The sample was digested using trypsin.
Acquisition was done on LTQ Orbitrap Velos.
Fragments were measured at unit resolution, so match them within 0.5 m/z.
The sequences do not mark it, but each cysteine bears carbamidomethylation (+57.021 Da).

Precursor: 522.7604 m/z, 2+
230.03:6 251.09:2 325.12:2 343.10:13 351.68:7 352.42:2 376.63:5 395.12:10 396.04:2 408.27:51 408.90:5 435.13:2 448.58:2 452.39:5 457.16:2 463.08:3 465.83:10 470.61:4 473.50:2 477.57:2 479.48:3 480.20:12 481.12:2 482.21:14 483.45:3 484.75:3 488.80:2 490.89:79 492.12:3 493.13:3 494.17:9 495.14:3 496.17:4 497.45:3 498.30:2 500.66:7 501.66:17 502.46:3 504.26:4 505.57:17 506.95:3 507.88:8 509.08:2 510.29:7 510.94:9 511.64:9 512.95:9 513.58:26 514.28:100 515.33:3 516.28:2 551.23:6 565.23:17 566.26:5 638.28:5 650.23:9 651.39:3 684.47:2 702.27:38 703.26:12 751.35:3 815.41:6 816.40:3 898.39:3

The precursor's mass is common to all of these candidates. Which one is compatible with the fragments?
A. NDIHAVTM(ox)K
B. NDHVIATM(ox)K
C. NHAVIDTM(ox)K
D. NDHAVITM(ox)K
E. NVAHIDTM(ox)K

NDIHAVTM(ox)K, labeled A. Matches (b and y ions) = 16 for A, 9 for B, 7 for C, 10 for D and 7 for E.

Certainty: very high, 99%
Matched peaks:
408.27 y7^2+
702.27 y6
513.58 prec-H2O^2+
565.23 y5
343.10 b3
703.26 y6 iso1
480.20 b4
395.12 y3
465.83 y8^2+
650.23 b6
494.17 y4
351.68 y6^2+
551.23 b5
815.41 y7
230.03 b2
566.26 y5 iso1
463.08 b4-NH3
898.39 b8
495.14 y4 iso1
751.35 b7
651.39 b6 iso1
816.40 y7 iso1
481.12 b4 iso1
396.04 y3 iso1
325.12 b3-H2O